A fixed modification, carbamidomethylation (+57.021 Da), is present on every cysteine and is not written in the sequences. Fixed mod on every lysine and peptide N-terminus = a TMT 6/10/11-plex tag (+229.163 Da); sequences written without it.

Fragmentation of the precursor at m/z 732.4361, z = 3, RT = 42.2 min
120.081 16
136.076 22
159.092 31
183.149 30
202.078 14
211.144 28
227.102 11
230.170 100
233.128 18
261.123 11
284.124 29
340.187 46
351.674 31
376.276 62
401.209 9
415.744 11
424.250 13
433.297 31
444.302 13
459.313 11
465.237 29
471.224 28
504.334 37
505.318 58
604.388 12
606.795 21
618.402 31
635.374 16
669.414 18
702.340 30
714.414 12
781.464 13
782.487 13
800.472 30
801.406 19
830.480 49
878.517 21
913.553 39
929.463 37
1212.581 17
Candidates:
  TLPTSALPLELPEVEK | 90%
Formula: C95[13C]8H173N19[15N]2O30
Calculated monoisotopic mass: 2194.2866 Da
Mass error: -0.1 ppm
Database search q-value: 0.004
Observed mass: 2194.286 Da
Specificity: one end was not made by the enzyme
Fragment assignments:
y1+ +K	376.276
y2+ +E	505.318
y3+ +V	604.388
y5+ +PE	830.480
y5++	415.744
b2+ +TL	444.302
b6+	800.472
b7+ +L	913.553
internal PLE	340.187
tag ion	230.170

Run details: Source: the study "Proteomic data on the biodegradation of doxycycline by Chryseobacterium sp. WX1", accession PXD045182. The biological material was derived from Chryseobacterium sp. P567. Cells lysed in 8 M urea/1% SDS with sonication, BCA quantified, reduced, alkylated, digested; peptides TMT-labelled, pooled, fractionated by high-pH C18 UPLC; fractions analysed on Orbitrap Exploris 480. Recorded for this sample: strain: WX1; material: cells; time: 24 h; medium: doxycycline degradation medium. The peptides come from proteins digested with trypsin. Fragmentation by HCD; spectra measured on Orbitrap Exploris 480.